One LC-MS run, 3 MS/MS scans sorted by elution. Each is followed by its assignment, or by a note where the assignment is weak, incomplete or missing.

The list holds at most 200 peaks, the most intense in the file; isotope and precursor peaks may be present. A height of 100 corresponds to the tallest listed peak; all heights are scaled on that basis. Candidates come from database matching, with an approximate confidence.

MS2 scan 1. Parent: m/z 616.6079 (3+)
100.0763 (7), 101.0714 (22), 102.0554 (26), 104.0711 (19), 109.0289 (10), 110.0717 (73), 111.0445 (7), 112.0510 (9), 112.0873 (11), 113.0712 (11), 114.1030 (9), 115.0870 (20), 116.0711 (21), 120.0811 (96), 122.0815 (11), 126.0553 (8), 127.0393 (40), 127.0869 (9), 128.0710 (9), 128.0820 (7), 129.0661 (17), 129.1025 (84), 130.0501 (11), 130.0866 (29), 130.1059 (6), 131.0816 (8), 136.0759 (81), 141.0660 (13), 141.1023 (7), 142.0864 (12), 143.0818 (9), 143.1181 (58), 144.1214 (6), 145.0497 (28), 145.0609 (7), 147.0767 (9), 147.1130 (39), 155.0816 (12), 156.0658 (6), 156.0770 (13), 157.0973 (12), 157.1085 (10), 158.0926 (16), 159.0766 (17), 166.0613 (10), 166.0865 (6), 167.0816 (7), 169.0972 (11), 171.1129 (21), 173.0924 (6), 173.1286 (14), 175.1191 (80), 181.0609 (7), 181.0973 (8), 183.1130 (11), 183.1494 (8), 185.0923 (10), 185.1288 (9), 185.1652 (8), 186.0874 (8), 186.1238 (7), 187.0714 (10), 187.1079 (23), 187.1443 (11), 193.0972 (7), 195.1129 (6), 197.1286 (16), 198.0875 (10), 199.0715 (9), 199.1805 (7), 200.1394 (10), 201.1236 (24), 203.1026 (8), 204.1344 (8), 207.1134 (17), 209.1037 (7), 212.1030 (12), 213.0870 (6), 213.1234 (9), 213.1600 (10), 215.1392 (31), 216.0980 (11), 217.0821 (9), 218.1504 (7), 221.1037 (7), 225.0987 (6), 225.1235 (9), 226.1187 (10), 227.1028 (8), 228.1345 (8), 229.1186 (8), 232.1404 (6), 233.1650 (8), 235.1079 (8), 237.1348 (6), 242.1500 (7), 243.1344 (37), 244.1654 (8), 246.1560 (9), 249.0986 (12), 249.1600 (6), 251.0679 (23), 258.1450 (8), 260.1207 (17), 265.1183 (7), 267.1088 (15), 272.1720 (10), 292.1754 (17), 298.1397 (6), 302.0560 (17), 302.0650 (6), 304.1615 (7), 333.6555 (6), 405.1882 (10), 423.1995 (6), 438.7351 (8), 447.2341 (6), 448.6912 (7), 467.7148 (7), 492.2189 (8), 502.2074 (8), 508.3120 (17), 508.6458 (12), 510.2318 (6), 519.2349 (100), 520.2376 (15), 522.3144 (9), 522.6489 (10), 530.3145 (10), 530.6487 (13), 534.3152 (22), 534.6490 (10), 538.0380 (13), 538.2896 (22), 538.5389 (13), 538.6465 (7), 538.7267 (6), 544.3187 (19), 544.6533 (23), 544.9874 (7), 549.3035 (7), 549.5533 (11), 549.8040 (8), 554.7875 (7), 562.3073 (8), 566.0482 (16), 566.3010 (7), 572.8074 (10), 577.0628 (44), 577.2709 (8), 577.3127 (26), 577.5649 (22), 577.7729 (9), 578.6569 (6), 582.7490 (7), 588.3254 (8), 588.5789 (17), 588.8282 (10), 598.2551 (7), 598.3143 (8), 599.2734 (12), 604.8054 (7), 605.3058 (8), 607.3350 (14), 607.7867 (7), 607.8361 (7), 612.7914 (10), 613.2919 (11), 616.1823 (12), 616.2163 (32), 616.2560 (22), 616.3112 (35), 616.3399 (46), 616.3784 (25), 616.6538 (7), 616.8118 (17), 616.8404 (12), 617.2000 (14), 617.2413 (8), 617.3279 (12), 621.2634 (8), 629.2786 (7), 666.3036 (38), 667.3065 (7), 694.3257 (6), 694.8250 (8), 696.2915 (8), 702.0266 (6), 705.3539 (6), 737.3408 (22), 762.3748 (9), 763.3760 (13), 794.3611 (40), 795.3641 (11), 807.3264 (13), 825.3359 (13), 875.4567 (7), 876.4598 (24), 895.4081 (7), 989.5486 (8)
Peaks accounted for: {"102.0554": "a1", "110.0717": "imm(H)", "112.0873": "imm(R-17)", "120.0811": "imm(F)", "157.1085": "y1-18", "158.0926": "y1-17", "175.1191": "y1", "198.0875": "internal-GTG-18", "212.1030": "b4^2", "216.0980": "internal-GTG", "249.0986": "b2-18", "260.1207": "y4^2", "267.1088": "b2", "333.6555": "y5^2", "405.1882": "b4-18", "423.1995": "b4", "448.6912": "b9^2", "467.7148": "y9-18^2", "492.2189": "b5-18", "502.2074": "y4-17", "510.2318": "b5", "519.2349": "y4", "520.2376": "y4 isotope", "582.7490": "b13-18^2", "621.2634": "b6-18", "666.3036": "y5", "667.3065": "y5 isotope", "696.2915": "b7", "737.3408": "y6", "794.3611": "y7", "795.3641": "y7 isotope", "807.3264": "b8-18", "825.3359": "b8", "895.4081": "y8"}
Best hit: EHGVSEGQ(+0.98)AGTGAFPSC(+57.02)R
Certainty: fairly confident
Calculated monoisotopic mass: 1846.7904 Da | Intensity explained: 25% | Backbone bonds with an ion: 12 of 17 | Measured neutral mass: 1846.802 Da

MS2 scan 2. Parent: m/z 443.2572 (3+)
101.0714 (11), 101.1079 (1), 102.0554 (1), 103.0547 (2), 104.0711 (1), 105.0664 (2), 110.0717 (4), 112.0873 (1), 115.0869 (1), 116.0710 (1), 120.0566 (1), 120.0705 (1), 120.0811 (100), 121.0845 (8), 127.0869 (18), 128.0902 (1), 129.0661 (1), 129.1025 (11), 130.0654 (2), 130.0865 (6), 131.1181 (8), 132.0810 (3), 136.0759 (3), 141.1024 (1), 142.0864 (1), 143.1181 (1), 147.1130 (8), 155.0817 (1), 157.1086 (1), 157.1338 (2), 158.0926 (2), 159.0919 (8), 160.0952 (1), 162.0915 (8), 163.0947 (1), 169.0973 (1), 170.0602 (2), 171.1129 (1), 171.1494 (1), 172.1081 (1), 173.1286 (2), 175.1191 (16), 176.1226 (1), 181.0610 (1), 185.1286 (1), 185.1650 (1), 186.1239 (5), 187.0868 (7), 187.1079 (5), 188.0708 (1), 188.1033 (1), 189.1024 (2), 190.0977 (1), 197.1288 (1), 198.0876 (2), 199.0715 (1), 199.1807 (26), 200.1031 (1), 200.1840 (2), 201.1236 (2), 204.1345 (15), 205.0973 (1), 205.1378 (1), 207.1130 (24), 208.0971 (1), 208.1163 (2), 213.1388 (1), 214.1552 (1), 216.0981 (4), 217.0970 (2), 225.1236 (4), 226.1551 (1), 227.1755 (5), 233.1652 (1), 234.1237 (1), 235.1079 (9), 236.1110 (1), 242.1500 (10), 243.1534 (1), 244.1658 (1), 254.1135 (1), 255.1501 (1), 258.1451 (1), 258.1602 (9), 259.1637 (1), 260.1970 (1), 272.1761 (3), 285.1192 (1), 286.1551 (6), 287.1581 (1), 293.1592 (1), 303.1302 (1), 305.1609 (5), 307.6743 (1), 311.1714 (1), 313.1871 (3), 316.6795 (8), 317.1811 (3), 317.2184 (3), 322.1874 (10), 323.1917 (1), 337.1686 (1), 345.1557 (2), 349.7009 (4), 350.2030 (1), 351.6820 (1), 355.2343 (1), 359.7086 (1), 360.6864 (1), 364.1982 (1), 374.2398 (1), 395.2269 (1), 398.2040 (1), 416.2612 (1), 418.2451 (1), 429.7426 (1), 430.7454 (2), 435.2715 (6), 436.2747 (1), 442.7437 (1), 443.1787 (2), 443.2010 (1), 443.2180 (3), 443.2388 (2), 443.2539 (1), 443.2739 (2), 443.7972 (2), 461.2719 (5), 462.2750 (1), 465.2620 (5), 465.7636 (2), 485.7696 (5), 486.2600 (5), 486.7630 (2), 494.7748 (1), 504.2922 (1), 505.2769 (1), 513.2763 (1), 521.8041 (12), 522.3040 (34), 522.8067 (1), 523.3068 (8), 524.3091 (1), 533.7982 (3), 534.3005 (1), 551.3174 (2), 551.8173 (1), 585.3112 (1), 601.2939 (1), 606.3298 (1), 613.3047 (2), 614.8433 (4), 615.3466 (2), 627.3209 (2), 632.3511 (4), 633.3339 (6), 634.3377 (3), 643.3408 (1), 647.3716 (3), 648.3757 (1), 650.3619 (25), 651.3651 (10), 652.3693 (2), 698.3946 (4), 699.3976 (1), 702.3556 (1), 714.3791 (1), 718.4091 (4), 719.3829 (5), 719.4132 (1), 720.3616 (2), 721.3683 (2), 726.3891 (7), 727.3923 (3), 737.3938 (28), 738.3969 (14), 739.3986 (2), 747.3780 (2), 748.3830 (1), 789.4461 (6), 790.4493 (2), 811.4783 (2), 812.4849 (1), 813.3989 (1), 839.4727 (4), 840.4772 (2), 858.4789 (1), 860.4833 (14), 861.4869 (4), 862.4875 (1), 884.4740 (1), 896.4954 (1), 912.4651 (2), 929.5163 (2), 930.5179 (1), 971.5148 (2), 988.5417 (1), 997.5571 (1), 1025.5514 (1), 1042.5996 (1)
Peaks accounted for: {"101.1079": "imm(K)", "112.0873": "imm(R-17)", "129.1025": "y1-18", "130.0865": "y1-17", "147.1130": "y1", "159.0919": "imm(W)", "160.0952": "imm(W) isotope", "186.1239": "y2-18", "187.1079": "y2-17", "204.1345": "y2", "205.1378": "y2 isotope", "258.1602": "a2", "259.1637": "a2 isotope", "286.1551": "b2", "287.1581": "b2 isotope", "317.2184": "y3", "429.7426": "y8^2", "443.2539": "parent^3", "465.2620": "y9^2", "465.7636": "y9^2 isotope", "521.8041": "y10^2", "606.3298": "y11-17^2", "614.8433": "y11^2", "615.3466": "y11^2 isotope", "858.4789": "y8", "884.4740": "a8", "912.4651": "b8", "929.5163": "y9", "930.5179": "y9 isotope", "1042.5996": "y10"}
Best hit: VWLAGRN(+0.98)NVIGK
Certainty: tentative
Other contenders: VWLAGRNN(+0.98)VIGK [tentative]
Measured neutral mass: 1326.750 Da

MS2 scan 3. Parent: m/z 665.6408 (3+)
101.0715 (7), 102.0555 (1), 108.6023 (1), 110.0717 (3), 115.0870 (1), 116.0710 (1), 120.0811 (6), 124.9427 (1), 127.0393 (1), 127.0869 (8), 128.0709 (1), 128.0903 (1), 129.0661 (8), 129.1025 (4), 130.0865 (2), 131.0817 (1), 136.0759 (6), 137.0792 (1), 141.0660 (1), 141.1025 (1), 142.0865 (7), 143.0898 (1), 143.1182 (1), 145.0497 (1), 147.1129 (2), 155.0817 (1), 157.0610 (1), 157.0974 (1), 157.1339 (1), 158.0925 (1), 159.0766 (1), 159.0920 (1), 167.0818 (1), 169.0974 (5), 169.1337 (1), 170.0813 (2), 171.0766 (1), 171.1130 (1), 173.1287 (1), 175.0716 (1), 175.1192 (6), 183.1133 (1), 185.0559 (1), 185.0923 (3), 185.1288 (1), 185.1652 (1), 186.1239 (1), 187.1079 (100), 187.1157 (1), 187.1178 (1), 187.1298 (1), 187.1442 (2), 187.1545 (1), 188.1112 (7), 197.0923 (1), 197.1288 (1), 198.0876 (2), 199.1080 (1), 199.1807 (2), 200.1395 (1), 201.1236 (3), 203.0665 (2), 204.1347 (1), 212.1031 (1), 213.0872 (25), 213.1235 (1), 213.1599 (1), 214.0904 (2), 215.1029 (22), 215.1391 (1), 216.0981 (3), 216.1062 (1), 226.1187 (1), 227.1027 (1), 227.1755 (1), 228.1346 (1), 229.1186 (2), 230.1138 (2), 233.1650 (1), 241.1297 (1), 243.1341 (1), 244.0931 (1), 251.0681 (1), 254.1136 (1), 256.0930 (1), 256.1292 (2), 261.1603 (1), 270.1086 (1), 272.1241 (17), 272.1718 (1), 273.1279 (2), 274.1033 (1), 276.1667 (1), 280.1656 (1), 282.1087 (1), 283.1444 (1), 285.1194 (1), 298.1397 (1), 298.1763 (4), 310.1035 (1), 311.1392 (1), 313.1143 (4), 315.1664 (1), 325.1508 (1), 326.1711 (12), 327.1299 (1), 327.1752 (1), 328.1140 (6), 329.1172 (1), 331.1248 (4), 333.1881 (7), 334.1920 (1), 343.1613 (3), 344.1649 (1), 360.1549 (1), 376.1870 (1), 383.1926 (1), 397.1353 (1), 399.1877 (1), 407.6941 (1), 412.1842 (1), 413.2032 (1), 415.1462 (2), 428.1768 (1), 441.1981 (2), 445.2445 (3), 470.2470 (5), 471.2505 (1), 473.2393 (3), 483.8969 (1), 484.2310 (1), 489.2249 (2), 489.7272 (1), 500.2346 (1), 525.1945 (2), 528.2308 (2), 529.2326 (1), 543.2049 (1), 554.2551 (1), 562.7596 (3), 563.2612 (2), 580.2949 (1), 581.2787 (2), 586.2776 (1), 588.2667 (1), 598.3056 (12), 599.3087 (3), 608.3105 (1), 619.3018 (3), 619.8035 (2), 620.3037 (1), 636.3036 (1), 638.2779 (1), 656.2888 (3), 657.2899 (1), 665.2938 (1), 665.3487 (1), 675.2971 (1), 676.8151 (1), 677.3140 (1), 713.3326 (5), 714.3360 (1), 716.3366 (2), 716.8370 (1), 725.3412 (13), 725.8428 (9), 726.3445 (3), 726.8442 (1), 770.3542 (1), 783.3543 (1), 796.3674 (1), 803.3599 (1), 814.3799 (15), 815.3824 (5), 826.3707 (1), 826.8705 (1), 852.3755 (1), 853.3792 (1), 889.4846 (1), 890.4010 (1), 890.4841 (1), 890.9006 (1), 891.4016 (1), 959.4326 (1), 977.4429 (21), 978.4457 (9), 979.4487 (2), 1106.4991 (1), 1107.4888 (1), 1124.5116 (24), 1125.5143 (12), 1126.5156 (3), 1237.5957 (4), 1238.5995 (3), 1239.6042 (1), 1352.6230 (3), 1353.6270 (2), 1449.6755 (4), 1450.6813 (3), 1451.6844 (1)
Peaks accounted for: {"101.0715": "imm(Q)", "110.0717": "imm(H)", "120.0811": "imm(F)", "129.0661": "internal-GA", "129.1025": "internal-VG-28", "131.0817": "internal-AS-28", "136.0759": "imm(Y)", "137.0792": "imm(Y) isotope", "141.0660": "internal-AS-18", "157.0974": "internal-VG", "158.0925": "y1-17", "159.0766": "internal-AS", "175.0716": "internal-SD-28", "175.1192": "y1", "185.0559": "internal-SD-18", "185.0923": "internal-DP-28", "187.1079": "a2", "197.0923": "b2-18", "198.0876": "internal-GAS-18", "201.1236": "internal-DI-28", "203.0665": "internal-SD", "213.0872": "internal-DP", "214.0904": "internal-DP isotope", "215.1029": "b2", "216.0981": "internal-GAS", "216.1062": "b2 isotope", "228.1346": "internal-VGA", "229.1186": "internal-DI", "233.1650": "internal-IF-28", "244.0931": "internal-DQ", "254.1136": "b3-18", "256.0930": "internal-ASD-18", "261.1603": "internal-IF", "272.1241": "b3", "273.1279": "b3 isotope", "274.1033": "internal-ASD", "276.1667": "y2", "283.1444": "internal-FY-28", "311.1392": "internal-FY", "315.1664": "a4", "325.1508": "b4-18", "326.1711": "internal-PDI", "327.1752": "internal-PDI isotope", "328.1140": "internal-DPD", "329.1172": "internal-DPD isotope", "331.1248": "internal-GASD", "333.1881": "y3", "334.1920": "y3 isotope", "343.1613": "b4", "344.1649": "b4 isotope", "376.1870": "internal-DIF", "407.6941": "y7^2", "412.1842": "b5-18", "415.1462": "internal-SDPD", "441.1981": "internal-DPDI", "470.2470": "y4", "471.2505": "y4 isotope", "473.2393": "internal-PDIF", "489.2249": "y8^2", "489.7272": "y8^2 isotope", "562.7596": "y9^2", "563.2612": "y9^2 isotope", "580.2949": "y5-18", "581.2787": "y5-17", "598.3056": "y5", "599.3087": "y5 isotope", "619.3018": "y10^2", "619.8035": "y10^2 isotope", "620.3037": "y10^2 2nd isotope", "636.3036": "internal-PDIFY", "676.8151": "y11^2", "677.3140": "y11^2 isotope", "713.3326": "y6", "714.3360": "y6 isotope", "716.3366": "y12-18^2", "716.8370": "y12-18^2 isotope", "725.3412": "y12^2", "725.8428": "y12^2 isotope", "726.3445": "y12^2 2nd isotope", "726.8442": "y12^2 3rd isotope", "796.3674": "y7-18", "814.3799": "y7", "815.3824": "y7 isotope", "826.3707": "y14^2", "826.8705": "y14^2 isotope", "852.3755": "b9-18", "853.3792": "b9-18 isotope", "890.4010": "y16^2", "890.9006": "y16^2 isotope", "891.4016": "y16^2 2nd isotope", "959.4326": "y8-18", "977.4429": "y8", "978.4457": "y8 isotope", "979.4487": "y8 2nd isotope", "1106.4991": "y9-18", "1107.4888": "y9-17", "1124.5116": "y9", "1125.5143": "y9 isotope", "1126.5156": "y9 2nd isotope", "1237.5957": "y10", "1238.5995": "y10 isotope", "1239.6042": "y10 2nd isotope", "1352.6230": "y11", "1353.6270": "y11 isotope", "1449.6755": "y12", "1450.6813": "y12 isotope", "1451.6844": "y12 2nd isotope"}
Best hit: DVGASDPDIFYTDQHGTR as its M+1 isotope
Certainty: confident
Calculated monoisotopic mass: 1992.8813 Da | Intensity explained: 80% | Backbone bonds with an ion: 15 of 17 | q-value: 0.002 | Measured neutral mass: 1993.901 Da (M+1 peak)

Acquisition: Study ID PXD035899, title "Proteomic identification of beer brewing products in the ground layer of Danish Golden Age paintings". Palaeoproteomic analysis of the ground layer of canvas paintings from the Danish Golden Age, to identify the protein-based materials used. Samples from ten paintings were digested and measured by LC-MS/MS alongside laboratory blanks, and the data were also processed with a metabolomics workflow. Sample conditions: material: painting ground layer (canvas). enzyme=trypsin. Fragment spectra were generated by HCD and measured on Q Exactive HF.